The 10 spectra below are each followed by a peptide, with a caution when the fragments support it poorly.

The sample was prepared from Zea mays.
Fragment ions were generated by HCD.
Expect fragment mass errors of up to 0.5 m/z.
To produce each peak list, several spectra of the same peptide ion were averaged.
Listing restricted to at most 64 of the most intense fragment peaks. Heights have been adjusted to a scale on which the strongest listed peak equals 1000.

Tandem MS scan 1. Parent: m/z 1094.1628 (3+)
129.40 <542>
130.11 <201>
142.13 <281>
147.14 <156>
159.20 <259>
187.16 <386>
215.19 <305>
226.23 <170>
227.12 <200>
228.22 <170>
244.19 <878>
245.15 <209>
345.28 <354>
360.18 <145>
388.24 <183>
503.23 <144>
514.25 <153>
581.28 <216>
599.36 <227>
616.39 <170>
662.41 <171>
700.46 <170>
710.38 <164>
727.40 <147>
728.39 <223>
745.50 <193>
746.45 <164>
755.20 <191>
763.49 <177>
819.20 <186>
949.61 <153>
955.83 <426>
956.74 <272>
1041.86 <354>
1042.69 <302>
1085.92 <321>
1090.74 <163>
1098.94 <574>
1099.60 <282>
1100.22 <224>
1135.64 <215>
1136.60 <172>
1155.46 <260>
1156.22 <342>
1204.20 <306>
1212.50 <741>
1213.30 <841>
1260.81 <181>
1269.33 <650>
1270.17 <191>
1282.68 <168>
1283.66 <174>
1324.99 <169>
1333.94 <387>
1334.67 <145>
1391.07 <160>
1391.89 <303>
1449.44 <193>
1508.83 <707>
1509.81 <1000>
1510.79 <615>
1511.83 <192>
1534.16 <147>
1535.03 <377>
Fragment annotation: 244.19 (y2+) | 1212.50 (y21++) | 1508.83 (y12+) | 1098.94 (y19++) | 955.83 (y16++) | 187.16 (a2+) | 345.28 (y3+) | 1041.86 (y18++) | 215.19 (b2+) | 1155.46 (y20++) | 159.20 (Imm-W) | 599.36 (b6-NH3+) | 728.39 (b7-NH3+) | 1135.64 (y9+) | 130.11 (y1-NH3+) | 227.12 (y2-NH3+) | 745.50 (b7+ or y6-H2O+) | 755.20 (y12++) | 819.20 (y13++) | 763.49 (y6+) | 1136.60 (y9+ iso1) | 662.41 (y5+) | 226.23 (y2-H2O+) | 616.39 (b6+) | 1282.68 (y10+) | 1391.07 (y24++) | 147.14 (y1+) | 949.61 (y7+) | 1534.16 (y27++)
First choice: LTGNDDEINLNGDGSEKPEFGEWTWMTPK (confidence 0.99)
Elemental formula: C143H210N36O51S
Order taken from the database: L1-T2, G3-D5, E7-I8, G12-D13, G14-E16, P18-E19, G21-E22, W25-M26

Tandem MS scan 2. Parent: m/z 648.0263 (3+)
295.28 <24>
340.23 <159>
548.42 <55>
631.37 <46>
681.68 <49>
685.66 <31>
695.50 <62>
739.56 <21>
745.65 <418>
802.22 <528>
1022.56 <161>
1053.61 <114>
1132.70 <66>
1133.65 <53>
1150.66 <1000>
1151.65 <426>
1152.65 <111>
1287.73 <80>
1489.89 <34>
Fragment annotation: 1150.66 (y9+) | 802.22 (y13++) | 1151.65 (y9+ iso1) | 745.65 (y12++) | 340.23 (b3+) | 1053.61 (y8+) | 1287.73 (y10+) | 1132.70 (y9-H2O+) | 1489.89 (y12+)
First choice: LLIITTHPYTEDEIRK (confidence 0.90)
Elemental formula: C88H144N22O27
Order taken from the database: Y9-K16

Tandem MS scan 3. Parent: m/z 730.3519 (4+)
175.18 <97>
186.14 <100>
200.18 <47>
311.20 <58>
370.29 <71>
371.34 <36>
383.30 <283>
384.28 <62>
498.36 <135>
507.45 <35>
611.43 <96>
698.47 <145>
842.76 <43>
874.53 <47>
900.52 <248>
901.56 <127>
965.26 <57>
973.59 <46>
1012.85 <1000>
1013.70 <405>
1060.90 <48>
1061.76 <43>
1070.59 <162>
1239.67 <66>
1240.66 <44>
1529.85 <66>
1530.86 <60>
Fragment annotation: 1012.85 (y19++) | 383.30 (y3+) | 900.52 (y8+) | 1070.59 (y10+) | 698.47 (y6+) | 498.36 (y4+) | 901.56 (y8+ iso1) | 175.18 (y1+) | 611.43 (y5+) | 370.29 (b4+) | 1529.85 (y15+) | 384.28 (y3+ iso1) | 1530.86 (y15+ iso1) | 874.53 (y24+++) | 507.45 (y9++)
First choice: LGQAFYTNPPYHGPGTFGLDSSIDHAR (confidence 0.90)
Elemental formula: C132H188N36O40
Order taken from the database: L1-Q3, F5-N8, P9-H12, G13-F17, D20-S21, H25-A26

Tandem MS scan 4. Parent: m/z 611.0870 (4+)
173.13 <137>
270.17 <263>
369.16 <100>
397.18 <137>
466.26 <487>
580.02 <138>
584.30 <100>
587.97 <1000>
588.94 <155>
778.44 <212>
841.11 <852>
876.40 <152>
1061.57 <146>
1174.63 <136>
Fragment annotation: 587.97 (b11++) | 841.11 (b15++) | 466.26 (b4+) | 270.17 (b2+) | 778.44 (b7+) | 876.40 (y8+) | 1061.57 (b10+) | 397.18 (y4-NH3+) | 1174.63 (b11+)
First choice: LRPVPSKPADLPFFDLM(+15.99)SIPGK (confidence 0.90)
Elemental formula: C114H181N27O30S
Order taken from the database: L1-R2, P3-V4, P5-K7, P8-D10, P12-F14, L16-K22

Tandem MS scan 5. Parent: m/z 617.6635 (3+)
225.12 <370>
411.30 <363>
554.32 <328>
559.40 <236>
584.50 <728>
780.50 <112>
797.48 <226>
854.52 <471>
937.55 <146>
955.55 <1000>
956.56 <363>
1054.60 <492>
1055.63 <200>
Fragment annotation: 955.55 (y8+) | 584.50 (y10++) | 1054.60 (y9+ or b10+) | 854.52 (y7+) | 225.12 (b2-NH3+) | 956.56 (y8+ iso1) | 554.32 (b5-NH3+) | 559.40 (y4+) | 797.48 (y6+ or b7+) | 937.55 (y8-H2O+) | 780.50 (b7-NH3+ or y6-NH3+)
First choice: QLDVDILVTGHTHQFK (confidence 0.90)
Elemental formula: C83H131N23O25
Order taken from the database: Q1-I6, L7-V8, G10-T12, H13-K16

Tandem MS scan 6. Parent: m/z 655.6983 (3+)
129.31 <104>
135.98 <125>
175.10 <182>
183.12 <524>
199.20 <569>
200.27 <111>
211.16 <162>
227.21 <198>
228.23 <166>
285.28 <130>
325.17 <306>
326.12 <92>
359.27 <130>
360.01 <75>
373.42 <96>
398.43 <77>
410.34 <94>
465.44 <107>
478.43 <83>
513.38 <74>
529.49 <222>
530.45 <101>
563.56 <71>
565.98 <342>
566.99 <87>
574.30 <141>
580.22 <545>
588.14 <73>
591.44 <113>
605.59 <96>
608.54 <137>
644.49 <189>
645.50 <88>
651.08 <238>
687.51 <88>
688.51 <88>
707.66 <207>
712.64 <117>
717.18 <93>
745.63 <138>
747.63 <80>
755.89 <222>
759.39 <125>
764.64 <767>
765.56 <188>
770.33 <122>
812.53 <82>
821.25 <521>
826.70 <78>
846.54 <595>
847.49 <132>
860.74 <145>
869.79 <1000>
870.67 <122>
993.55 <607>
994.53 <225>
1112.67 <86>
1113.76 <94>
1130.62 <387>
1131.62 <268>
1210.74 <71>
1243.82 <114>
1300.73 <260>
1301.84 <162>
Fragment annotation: 869.79 (y15++) | 764.64 (y13++) | 993.55 (y8+) | 846.54 (y7+) | 199.20 (a2+) | 821.25 (y14++) | 1130.62 (y9+) | 565.98 (y9++) | 1131.62 (y9+ iso1) | 1300.73 (y11+) | 651.08 (y11++) | 994.53 (y8+ iso1) | 529.49 (y4+) | 707.66 (y12++) | 227.21 (b2+) | 644.49 (y5+) | 175.10 (y1+) | 1301.84 (y11+ iso1) | 847.49 (y7+ iso1) | 759.39 (y6+) | 1243.82 (y10+) | 530.45 (y4+ iso1) | 645.50 (y5+ iso1) | 812.53 (y14-H2O++)
First choice: LLPLN(+0.98)LGLHFSDDQLIR (confidence 0.99)
Elemental formula: C90H145N23O26
Order taken from the database: Q14-I16

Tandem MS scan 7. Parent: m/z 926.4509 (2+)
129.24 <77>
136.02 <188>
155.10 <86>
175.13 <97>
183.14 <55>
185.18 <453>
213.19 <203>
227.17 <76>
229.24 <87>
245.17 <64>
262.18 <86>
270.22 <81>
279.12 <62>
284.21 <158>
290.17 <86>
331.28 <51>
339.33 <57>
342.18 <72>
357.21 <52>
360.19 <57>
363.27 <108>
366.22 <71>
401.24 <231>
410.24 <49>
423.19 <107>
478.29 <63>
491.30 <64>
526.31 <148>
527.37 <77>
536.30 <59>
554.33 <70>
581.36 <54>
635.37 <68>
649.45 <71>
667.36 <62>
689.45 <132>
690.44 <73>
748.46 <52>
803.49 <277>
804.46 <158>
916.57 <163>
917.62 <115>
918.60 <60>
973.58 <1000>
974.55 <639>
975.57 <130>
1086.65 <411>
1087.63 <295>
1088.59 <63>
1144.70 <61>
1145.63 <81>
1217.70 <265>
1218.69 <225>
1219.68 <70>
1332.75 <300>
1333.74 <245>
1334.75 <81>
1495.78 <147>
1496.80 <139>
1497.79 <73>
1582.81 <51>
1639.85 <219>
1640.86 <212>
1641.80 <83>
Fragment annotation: 973.58 (y8+) | 974.55 (y8+ iso1) | 185.18 (a2+) | 1086.65 (y9+) | 1332.75 (y11+) | 1087.63 (y9+ iso1) | 803.49 (y6+) | 1217.70 (y10+) | 1333.74 (y11+ iso1) | 1218.69 (y10+ iso1) | 1639.85 (y14+) | 1640.86 (y14+ iso1) | 213.19 (b2+) | 136.02 (Imm-Y) | 916.57 (y7+) | 804.46 (y6+ iso1) | 526.31 (y4+) | 1495.78 (y12+) | 1496.80 (y12+ iso1) | 689.45 (y5+) | 363.27 (y3+) | 175.13 (y1+) | 262.18 (y2+) | 270.22 (b3+) | 1145.63 (b11-H2O+) | 690.44 (y5+ iso1) | 635.37 (b6+) | 245.17 (y2-NH3+) | 478.29 (y8-H2O++) | 339.33 (b4-H2O+) | 357.21 (b4+) | 1582.81 (y13+)
First choice: LVGSYDMLGLNYYTSR (confidence 0.99)
Elemental formula: C83H126N20O26S
Order taken from the database: L1-V2

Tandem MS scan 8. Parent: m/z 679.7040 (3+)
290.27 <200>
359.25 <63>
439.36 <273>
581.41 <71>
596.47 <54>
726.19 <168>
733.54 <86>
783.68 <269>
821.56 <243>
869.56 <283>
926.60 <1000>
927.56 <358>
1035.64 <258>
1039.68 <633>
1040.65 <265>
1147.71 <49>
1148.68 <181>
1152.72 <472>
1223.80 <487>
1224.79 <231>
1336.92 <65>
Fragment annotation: 926.60 (y8+) | 1039.68 (y9+) | 1223.80 (y11+) | 1152.72 (y10+) | 927.56 (y8+ iso1) | 869.56 (y7+) | 783.68 (y14++) | 1040.65 (y9+ iso1) | 1224.79 (y11+ iso1) | 290.27 (y2+) | 726.19 (y13++) | 1336.92 (y12+)
First choice: LSSLADNLALLGHTVLEDR (confidence 0.99)
Elemental formula: C88H149N25O30
Order taken from the database: L1-A5, H13-E17, D18-R19

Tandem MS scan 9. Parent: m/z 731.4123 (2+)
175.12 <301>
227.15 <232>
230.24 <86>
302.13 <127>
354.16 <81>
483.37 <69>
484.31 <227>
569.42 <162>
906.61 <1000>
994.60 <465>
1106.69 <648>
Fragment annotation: 906.61 (y8+) | 1106.69 (y10+) | 175.12 (y1+) | 484.31 (y4+)
First choice: NQLLSPLIVHDGR (confidence 0.90)
Elemental formula: C64H108N20O19
Order taken from the database: N1-L3, L4-S5, P6-V9, H10-G12

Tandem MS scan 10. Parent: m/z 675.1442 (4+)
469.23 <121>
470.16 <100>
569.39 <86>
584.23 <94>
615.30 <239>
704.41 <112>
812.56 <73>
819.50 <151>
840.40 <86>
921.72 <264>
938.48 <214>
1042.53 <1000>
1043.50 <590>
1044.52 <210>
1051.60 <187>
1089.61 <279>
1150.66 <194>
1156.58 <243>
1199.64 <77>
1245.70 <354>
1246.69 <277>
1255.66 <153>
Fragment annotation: 1042.53 (b10+ or y20++) | 1245.70 (y12+) | 1089.61 (y10+) | 1246.69 (y12+ iso1) | 921.72 (y18++) | 819.50 (y7+) | 704.41 (y6-H2O+)
First choice: LKDGTVLEADIVVVGVGGRPLTTLFK (confidence 0.60)